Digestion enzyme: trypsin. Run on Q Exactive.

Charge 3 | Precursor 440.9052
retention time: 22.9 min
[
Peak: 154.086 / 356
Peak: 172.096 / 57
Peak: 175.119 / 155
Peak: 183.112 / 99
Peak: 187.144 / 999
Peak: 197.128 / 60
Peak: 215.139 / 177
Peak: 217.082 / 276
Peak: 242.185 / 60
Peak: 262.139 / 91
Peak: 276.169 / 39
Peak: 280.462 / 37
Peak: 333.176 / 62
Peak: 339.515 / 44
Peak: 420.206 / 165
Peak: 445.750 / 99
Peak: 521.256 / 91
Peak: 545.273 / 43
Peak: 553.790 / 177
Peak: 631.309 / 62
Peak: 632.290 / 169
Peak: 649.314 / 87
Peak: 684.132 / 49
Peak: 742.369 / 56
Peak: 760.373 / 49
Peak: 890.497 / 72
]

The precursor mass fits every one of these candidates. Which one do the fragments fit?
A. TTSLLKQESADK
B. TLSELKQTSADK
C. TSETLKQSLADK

It's B: TLSELKQTSADK.

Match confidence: 0.99
Annotation: a2 at 187.144; b2-H2O at 197.128; b2 at 215.139; internal SE at 217.082; internal LK at 242.185; y2 at 262.139; y3 at 333.176; y4 at 420.206; y8(2+) at 445.750; y5 at 521.256; y10-NH3(2+) at 545.273; y10(2+) at 553.790; y6-H2O at 631.309; y6-NH3 at 632.290; y6 at 649.314; y8 at 890.497